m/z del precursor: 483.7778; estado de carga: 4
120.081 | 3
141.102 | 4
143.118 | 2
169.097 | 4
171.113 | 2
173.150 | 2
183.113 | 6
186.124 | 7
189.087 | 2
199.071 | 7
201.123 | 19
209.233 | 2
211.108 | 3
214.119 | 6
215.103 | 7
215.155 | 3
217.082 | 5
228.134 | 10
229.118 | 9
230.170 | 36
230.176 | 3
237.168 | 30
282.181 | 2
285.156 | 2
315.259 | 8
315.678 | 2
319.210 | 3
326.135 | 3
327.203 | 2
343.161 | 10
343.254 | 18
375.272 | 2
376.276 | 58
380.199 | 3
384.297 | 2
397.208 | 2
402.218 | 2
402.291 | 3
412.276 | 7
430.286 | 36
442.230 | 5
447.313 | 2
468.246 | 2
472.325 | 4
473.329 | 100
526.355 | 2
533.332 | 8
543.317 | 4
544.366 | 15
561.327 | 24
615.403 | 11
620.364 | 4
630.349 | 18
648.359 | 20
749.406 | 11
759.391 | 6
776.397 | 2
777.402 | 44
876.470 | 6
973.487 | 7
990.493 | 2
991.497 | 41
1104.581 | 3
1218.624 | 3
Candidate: (tmt)-ISMSEVDLNVAAPK(tmt) (99%)
Modifications: a TMT 6/10/11-plex tag on the N-terminus and a TMT 6/10/11-plex tag on K14
Formula: C79[13C]8H148N18[15N]2O26S
Calculated mass: 1931.0803 Da
Intensity explained: 92%
Bonds covered: 13 of 13
From protein: Neuroblast differentiation-associated protein AHNAK (AHNAK, Q09666)
Residues: 569-582
Precursor neutral mass: 1931.082 Da
Order taken from the database: none
Peaks accounted for:
141.102,AP-CO internal
143.118,VA-CO internal
169.097,AP internal
171.113,VA internal
186.124,NV-CO internal
189.087,SE-CO internal
199.071,SE-H2O internal
201.123,EV-CO internal
211.108,EV-H2O internal
214.119,NV internal
215.103,VD internal
217.082,SE internal
228.134,LN internal
229.118,EV internal
230.170,intact tag
237.168,y(2)++
285.156,NVA internal
315.259,a(1)
327.203,LNV internal
343.161,DLN internal
343.254,b(1)
376.276,y(1)
402.291,a(2)
412.276,b(2)-H2O
430.286,b(2)
442.230,VDLN internal
473.329,y(2)
526.355,y(3)-H2O
533.332,a(3)
543.317,b(3)-H2O
544.366,y(3)
561.327,b(3)
615.403,y(4)
620.364,a(4)
630.349,b(4)-H2O
648.359,b(4)
749.406,a(5)
759.391,b(5)-H2O
777.402,b(5)
876.470,b(6)
973.487,b(7)-H2O
991.497,b(7)
1104.581,b(8)
1218.624,b(9)

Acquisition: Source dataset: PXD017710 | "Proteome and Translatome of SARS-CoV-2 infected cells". Species: Homo sapiens. Recorded for this sample: run type: fraction series; material: cells; fraction: 5. The enzyme used for digestion was trypsin. Acquisition details: instrument Q Exactive HF, fragmentation HCD.